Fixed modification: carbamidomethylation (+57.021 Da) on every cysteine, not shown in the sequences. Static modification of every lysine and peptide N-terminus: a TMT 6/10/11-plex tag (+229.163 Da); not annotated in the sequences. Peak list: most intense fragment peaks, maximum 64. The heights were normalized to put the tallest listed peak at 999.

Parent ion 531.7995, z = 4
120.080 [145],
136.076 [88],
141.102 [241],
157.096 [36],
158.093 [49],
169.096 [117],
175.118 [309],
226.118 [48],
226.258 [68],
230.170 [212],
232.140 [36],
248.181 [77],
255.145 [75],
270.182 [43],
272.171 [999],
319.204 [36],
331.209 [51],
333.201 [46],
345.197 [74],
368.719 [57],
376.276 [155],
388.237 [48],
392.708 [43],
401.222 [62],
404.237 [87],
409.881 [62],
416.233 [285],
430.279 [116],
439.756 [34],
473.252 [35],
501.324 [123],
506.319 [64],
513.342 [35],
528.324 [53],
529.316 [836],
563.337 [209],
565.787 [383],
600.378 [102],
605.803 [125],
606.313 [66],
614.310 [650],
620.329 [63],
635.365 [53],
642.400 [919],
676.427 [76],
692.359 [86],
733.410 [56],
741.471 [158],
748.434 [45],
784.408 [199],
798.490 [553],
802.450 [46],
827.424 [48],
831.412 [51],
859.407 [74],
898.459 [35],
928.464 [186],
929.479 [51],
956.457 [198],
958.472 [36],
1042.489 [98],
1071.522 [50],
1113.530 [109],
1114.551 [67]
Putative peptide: DALLVGVPAGSNPFREPR - 99%
Chemical formula: C92[13C]4H155N26[15N]O27; Calculated monoisotopic mass: 2123.1690 Da; Precursor mass error: -0.1 ppm; Cleavages seen: 10 of 17; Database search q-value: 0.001; Organism: Homo sapiens; Measured neutral mass: 2123.169 Da; Order taken from the database: A9-E16
Fragment annotation:
imm F 120.080
PA-CO internal 141.102
VG internal 157.096
y1-NH3 158.093
PA internal 169.096
y1 175.118
PAG internal 226.118
whole tag 230.170
y2-NH3 255.145
LVG internal 270.182
y2 272.171
b1 345.197
a2 388.237
y6-NH3^2 392.708
y11^3 409.881
b2 416.233
a3 501.324
b3 529.316
y10^2 565.787
y11-NH3^2 605.803
y11^2 614.310
b4 642.400
y13^2 692.359
b5 741.471
y6-NH3 784.408
b6 798.490
y10-NH3 1113.530

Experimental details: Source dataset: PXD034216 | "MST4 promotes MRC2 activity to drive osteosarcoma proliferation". Source organism: Homo sapiens. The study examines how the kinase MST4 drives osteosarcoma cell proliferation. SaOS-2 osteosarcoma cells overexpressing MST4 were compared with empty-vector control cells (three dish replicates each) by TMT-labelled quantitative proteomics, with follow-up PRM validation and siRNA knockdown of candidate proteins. The sample: strain: SaOS-2; material: osteosarcoma cells; tmt mix: MST4 overexpression and empty vector control, three replicates each. The digest was prepared with trypsin. Which instrument and fragmentation? Orbitrap Fusion and HCD.